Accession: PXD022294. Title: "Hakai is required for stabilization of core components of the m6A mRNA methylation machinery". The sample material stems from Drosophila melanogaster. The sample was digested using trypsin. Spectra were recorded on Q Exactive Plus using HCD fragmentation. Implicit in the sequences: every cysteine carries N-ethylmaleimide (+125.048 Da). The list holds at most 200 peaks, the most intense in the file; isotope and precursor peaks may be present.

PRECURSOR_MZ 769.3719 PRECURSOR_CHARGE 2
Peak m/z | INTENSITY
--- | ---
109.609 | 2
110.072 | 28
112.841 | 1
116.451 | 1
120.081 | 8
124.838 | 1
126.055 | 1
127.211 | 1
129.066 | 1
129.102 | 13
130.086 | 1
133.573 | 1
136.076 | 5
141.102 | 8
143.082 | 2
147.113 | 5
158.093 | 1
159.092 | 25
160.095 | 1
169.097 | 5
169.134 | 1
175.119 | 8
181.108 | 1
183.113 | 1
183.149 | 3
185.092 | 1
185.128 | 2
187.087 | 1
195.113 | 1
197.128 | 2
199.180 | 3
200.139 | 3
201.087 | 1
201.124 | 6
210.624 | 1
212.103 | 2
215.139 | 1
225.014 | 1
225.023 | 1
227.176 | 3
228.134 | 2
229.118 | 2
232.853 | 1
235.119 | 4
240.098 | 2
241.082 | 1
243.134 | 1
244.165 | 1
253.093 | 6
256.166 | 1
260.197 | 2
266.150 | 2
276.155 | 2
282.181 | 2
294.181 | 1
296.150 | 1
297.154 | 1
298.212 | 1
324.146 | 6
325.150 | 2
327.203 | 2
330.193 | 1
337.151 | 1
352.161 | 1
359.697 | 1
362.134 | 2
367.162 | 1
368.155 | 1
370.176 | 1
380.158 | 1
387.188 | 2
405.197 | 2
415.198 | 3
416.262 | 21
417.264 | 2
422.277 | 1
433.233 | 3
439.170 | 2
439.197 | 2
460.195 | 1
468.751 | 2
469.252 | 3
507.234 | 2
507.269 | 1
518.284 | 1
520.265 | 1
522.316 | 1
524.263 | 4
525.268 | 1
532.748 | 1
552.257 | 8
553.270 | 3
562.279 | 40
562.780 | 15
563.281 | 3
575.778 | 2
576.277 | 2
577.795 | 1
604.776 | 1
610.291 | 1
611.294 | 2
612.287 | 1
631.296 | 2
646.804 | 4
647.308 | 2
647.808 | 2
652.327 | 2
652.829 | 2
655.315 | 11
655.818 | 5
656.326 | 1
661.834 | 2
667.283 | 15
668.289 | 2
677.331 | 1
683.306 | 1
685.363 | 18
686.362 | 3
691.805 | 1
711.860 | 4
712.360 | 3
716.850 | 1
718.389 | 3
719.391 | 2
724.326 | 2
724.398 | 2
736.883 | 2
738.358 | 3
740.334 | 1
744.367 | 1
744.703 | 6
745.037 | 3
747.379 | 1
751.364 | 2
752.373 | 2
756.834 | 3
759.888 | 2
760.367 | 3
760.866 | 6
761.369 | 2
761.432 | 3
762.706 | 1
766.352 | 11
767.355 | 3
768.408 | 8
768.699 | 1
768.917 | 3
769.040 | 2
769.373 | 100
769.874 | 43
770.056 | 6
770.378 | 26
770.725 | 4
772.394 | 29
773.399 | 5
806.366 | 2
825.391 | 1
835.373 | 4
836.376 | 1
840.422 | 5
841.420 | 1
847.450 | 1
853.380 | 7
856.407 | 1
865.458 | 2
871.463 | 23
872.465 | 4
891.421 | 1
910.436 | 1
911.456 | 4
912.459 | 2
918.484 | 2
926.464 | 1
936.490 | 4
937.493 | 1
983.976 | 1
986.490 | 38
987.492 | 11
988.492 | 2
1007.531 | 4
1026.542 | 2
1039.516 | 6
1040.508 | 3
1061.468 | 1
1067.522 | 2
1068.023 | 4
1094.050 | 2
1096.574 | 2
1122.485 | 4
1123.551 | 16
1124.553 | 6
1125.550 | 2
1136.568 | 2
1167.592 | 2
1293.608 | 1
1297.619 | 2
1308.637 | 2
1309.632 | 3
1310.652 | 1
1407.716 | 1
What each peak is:
Imm-H 110.072
int(AG) 129.066
y1-NH3 158.093
Imm-W 159.092
Imm-W isotope 160.095
y1 175.119
int(SP) 185.092
a2 201.124
b2 229.118
int(HD) 253.093
int(WH-CO) 296.150
int(WH) 324.146
int(WH) isotope 325.150
int(HDV) 352.161
b3 415.198
y4 416.262
y4 isotope 417.264
int(WHD) 439.170
a4 524.263
a4 isotope 525.268
b4 552.257
y11-H2O 2+ 553.270
y11 2+ 562.279
y11 2+ isotope 562.780
y11 2+ 2nd isotope 563.281
y12-NH3 2+ 646.804
y12-NH3 2+ isotope 647.308
y12-NH3 2+ 2nd isotope 647.808
y12 2+ 655.315
y12 2+ isotope 655.818
y12 2+ 2nd isotope 656.326
b5 667.283
b5 isotope 668.289
y7 685.363
y7 isotope 686.362
y13 2+ 711.860
y13 2+ isotope 712.360
a6 738.358
prec-H2O 2+ 760.367
prec-NH3 2+ 760.866
prec-NH3 2+ isotope 761.369
b6 766.352
b6 isotope 767.355
prec 2+ 769.373
prec 2+ isotope 769.874
prec 2+ 2nd isotope 770.378
y8 772.394
y8 isotope 773.399
a7 825.391
b7-H2O 835.373
b7-H2O isotope 836.376
b7 853.380
y9 871.463
y9 isotope 872.465
y10 986.490
y10 isotope 987.492
y10 2nd isotope 988.492
b10 1122.485
y11 1123.551
y11 isotope 1124.553
y11 2nd isotope 1125.550
y12 1309.632
Possible sequences: {"DLWHDVSPGDAGIR": 0.99}
Chemical formula: C67H100N20O22 | Theoretical neutral mass: 1536.7321 Da | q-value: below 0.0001 | Source protein: Proteasome-associated protein ECM29 homolog (CG8858, Q9V677) | Location: 1527-1540 | Species: Drosophila melanogaster | Measured neutral mass: 1536.729 Da
Probably mixed in: HPLQELFAAEQGAAGQHLEEK/3 at m/z 768.39, with y1 147.113, b2 235.119, y2 276.155, y3 405.197, y4 518.284, b6 718.389, y7 840.422, b7 865.458, y8 911.456, b8 936.490, b9 1007.531, y10 1039.516, b10 1136.568